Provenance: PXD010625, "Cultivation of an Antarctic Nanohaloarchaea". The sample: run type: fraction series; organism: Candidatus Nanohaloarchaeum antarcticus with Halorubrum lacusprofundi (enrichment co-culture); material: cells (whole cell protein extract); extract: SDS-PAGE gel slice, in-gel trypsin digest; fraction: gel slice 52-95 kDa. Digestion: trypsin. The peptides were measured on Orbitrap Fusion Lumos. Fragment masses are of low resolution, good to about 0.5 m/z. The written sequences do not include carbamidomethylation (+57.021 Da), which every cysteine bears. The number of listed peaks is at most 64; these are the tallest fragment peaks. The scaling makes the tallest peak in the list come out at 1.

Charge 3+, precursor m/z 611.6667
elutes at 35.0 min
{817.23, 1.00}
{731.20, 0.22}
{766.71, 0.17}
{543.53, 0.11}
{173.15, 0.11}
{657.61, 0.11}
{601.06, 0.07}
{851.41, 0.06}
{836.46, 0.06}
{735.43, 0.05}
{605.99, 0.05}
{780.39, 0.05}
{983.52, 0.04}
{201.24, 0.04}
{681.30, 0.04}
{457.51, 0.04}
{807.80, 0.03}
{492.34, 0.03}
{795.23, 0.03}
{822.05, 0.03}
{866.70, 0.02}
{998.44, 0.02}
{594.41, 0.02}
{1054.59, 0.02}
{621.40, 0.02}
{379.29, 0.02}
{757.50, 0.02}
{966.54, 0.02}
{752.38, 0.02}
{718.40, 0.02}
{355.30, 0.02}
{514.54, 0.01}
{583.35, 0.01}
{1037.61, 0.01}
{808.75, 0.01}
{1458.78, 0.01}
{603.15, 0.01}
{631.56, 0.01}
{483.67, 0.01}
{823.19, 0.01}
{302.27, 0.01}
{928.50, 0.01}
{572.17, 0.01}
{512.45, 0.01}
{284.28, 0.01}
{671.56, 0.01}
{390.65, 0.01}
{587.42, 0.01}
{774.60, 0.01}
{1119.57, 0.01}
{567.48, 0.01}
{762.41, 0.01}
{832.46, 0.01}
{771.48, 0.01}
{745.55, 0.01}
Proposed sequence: TVTAFLDGDRGGELILR (confidence 99%)
Modified residues: none
Molecular formula: C80H133N23O26
Calculated monoisotopic mass: 1831.9792 Da
Error: -0.5 ppm
Bonds covered: 8 of 16
Order not shown by the fragments: G8-D9, R10-R17
Peaks accounted for:
y8++	457.51
y10++	543.53
y11++	601.06
y12++	657.61
y13++	731.20
y14++	766.71
y15++	817.23
y16++	866.70
y15-H2O++	807.80
a2	173.15
a5	492.34
p-H2O+++	605.99